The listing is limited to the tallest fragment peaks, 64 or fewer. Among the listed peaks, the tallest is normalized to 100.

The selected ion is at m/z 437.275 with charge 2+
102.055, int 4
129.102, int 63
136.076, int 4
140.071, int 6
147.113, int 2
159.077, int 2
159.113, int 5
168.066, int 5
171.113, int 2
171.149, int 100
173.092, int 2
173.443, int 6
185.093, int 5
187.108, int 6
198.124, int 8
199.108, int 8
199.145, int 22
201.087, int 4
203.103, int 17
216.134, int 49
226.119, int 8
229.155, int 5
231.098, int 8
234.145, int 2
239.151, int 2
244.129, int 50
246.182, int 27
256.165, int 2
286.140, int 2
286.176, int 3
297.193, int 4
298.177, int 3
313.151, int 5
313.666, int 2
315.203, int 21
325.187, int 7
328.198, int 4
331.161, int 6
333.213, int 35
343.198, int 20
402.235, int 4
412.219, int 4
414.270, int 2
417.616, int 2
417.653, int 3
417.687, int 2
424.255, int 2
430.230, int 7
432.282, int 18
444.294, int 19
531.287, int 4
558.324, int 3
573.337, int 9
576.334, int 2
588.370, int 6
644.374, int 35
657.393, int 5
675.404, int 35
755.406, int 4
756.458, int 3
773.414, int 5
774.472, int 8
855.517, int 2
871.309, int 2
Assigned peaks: y2 = 246.182 | y3 = 333.213 | y4 = 432.282 | y6 = 588.370 | y7 = 675.404 | y8 = 774.472 | b2 = 199.145 | b3 = 286.176 | b4 = 343.198 | b8 = 756.458 | y2-NH3 = 229.155 | y3-H2O = 315.203 | y4-H2O = 414.270 | y7-H2O = 657.393 | b4-H2O = 325.187 | b5-H2O = 424.255 | a2 = 171.149 | internal-VS-CO = 159.113 | internal-VS = 187.108 | internal-SK-H2O = 198.124 | internal-SK = 216.134 | internal-VSG-H2O = 226.119 | internal-VSG = 244.129 | internal-GVV = 256.165
Shortlist:
* VVSGVVSKV - 99%
Molecular formula: C39H72N10O12; Bond coverage: 8 of 8; Organism: Homo sapiens; Measured neutral mass: 872.535 Da; Stretches of unproven order: none

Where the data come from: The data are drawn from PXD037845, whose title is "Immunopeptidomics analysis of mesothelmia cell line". Sampled organism(s): Homo sapiens. Digestion enzyme: none used. The instrument was Orbitrap Fusion.